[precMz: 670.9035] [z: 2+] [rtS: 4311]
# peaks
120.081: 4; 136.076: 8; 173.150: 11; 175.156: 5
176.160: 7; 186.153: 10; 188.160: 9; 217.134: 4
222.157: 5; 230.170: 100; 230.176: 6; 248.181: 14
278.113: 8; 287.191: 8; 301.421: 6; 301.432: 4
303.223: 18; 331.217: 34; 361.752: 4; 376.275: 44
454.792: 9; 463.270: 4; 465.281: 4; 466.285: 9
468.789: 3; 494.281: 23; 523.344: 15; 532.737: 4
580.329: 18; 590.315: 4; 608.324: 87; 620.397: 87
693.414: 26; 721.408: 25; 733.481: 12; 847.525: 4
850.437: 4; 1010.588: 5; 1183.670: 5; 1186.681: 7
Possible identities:
1. [TMT6plex]-TYNLPFK[TMT6plex] - secure, 99%
Chemical formula: C59[13C]8H103N11[15N]2O15 | Calculated monoisotopic mass: 1339.7906 Da | Precursor error: +1.4 ppm | Share of listed intensity explained: 80% | Protein's organism: Mus musculus | Neutral mass: 1339.792 Da | Order not fixed by the main ion series: none
Fragment assignments: 120.08 Imm-F, 136.08 Imm-Y, 230.17 cleaved tag, 278.11 internal-YN, 303.22 a1, 331.22 b1, 376.28 y1, 466.29 a2, 494.28 b2, 523.34 y2, 580.33 a3, 590.32 b3-H2O, 608.32 b3, 620.40 y3, 693.41 a4, 721.41 b4, 733.48 y4, 847.53 y5, 1010.59 y6

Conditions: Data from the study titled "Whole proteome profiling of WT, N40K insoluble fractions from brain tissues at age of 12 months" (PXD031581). This sample is of Mus musculus origin. Insoluble proteome of hippocampus from 12-month-old wild-type and N40K transgenic mice (splicing-related Alzheimer's disease model) was profiled to find protein changes in insoluble fractions. Samples were TMT-multiplexed and fractionated by basic pH reverse-phase chromatography before LC-MS/MS. Sample conditions: run type: fraction series; material: hippocampus; time: 12 months of age; extract: RIPA-insoluble fraction (8 M urea, 2% SDS); tmt mix: wild type and N40K transgenic; fraction: 29. The protease used was trypsin. Peptides were fragmented with HCD and the spectra were recorded on Q Exactive HF.